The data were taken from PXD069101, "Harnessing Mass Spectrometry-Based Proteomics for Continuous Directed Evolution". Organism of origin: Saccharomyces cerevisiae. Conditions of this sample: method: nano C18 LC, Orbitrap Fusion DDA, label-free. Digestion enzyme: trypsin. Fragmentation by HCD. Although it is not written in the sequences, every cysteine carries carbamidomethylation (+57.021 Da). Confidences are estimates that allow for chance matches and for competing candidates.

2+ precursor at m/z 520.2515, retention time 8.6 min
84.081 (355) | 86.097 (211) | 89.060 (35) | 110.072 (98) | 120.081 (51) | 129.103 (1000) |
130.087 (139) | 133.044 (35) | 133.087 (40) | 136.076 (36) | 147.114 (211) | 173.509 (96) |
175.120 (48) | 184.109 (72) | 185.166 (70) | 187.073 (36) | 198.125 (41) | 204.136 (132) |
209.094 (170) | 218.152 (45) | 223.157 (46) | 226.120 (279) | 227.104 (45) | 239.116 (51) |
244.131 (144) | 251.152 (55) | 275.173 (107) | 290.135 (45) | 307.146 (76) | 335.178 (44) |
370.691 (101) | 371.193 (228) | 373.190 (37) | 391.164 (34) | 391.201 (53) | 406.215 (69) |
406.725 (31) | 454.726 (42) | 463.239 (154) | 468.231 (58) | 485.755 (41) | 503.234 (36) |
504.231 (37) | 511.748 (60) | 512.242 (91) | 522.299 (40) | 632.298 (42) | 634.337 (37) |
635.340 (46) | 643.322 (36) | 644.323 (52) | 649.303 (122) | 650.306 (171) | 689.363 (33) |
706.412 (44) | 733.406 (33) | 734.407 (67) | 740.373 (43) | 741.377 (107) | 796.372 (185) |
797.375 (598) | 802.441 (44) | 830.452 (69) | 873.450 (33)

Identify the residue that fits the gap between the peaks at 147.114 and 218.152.
Between the peaks lies a gap of 71.038, matching alanine (A), for which the residue mass is 71.037.

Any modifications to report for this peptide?
No.

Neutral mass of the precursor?
The value is 1038.488 Da, the product of (m/z − 1.00728) and 2.

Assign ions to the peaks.
y1-H2O (129.10) | immonium K-NH3 (84.08) | b2-H2O (226.12) | y1 (147.11) | y7 (796.37) | b2 (244.13) | y1-NH3 (130.09) | y6 (649.30) | y3 (275.17) | y4 (406.22) | b3 (391.20) | immonium F (120.08) | b2-NH3 (227.10) | y2 (218.15) | b3-H2O (373.19) | y5-NH3 (503.23) | internal FEN (391.16)

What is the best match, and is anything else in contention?
DKFENMGAK, probability 0.99

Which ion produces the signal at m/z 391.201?
m/z 391.201 is labelled b3, which refers to the first 3 residues (DKF), charge 1+.

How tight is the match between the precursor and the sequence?
Compared with the calculated m/z (520.2475), the error amounts to +7.7 ppm.

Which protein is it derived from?
Heat shock protein 60, mitochondrial (HSP60, P19882), residues 85 to 93.